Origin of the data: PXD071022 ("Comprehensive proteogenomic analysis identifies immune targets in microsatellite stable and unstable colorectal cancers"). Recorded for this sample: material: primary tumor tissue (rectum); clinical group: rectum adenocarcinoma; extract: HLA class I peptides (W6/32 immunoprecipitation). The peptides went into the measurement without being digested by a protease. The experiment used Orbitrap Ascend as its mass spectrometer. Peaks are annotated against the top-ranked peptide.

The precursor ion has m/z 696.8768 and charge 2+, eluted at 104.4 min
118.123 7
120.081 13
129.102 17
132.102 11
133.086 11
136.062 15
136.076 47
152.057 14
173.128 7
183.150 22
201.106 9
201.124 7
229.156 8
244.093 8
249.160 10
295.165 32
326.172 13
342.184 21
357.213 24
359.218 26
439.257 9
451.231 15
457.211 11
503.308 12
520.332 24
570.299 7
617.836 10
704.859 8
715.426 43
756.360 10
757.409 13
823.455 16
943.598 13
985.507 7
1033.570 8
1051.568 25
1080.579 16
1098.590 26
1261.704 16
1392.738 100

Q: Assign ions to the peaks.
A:
* 132.102 = y1
* 136.076 = immonium Y
* 201.106 = a2
* 295.165 = y2
* 326.172 = int PID
* 342.184 = b3
* 439.257 = int PIDL
* 457.211 = b4
* 570.299 = b5
* 756.360 = b7
* 823.455 = y7
* 985.507 = b9
* 1051.568 = y9
* 1080.579 = b10-H2O
* 1098.590 = b10
* 1261.704 = y11
* 1392.738 = p

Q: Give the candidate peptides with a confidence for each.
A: MPIDLGEKTIYL
Match confidence: 0.99
Runners-up: n/a